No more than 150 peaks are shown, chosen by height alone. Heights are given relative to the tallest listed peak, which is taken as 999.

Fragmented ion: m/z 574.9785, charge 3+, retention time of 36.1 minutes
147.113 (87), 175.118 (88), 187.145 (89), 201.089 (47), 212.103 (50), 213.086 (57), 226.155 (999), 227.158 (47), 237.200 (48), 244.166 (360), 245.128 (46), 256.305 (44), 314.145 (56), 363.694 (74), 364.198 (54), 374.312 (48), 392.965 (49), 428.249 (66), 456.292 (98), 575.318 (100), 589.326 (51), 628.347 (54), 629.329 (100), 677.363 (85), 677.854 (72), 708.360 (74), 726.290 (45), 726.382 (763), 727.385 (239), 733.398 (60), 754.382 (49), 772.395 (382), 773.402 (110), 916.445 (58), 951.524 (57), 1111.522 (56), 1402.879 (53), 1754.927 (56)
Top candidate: SGPKPFSAPKPGGSPSPK
Reliability: fairly high
Molecular formula: C78H123N21O23 | Theoretical neutral mass: 1721.9101 Da | Intensity explained: 76% | Observed mass: 1721.914 Da | Order taken from the database: S1-K4, P5-A8, P9-K10, G12-S14, P15-S16
Marked peaks: 226.16: y2-H2O+, 726.38: y8+, 772.40: b8+, 244.17: y2+, 727.39: y8+ isotope, 773.40: b8+ isotope, 629.33: y7+, 147.11: y1+, 677.36: y14++, 363.69: y8++, 708.36: y8-H2O+, 428.25: y4+, 951.52: y10+, 628.35: PKPFSA internal, 364.20: y8++ isotope, 212.10: PGG internal, 754.38: b8-H2O+, 227.16: y2-H2O+ isotope, 245.13: PF internal

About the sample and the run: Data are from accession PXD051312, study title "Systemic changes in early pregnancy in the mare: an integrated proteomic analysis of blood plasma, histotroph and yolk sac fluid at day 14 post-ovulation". The analysed material came from Equus caballus. The protein sample was treated with trypsin for digestion. The data were collected using HCD fragmentation.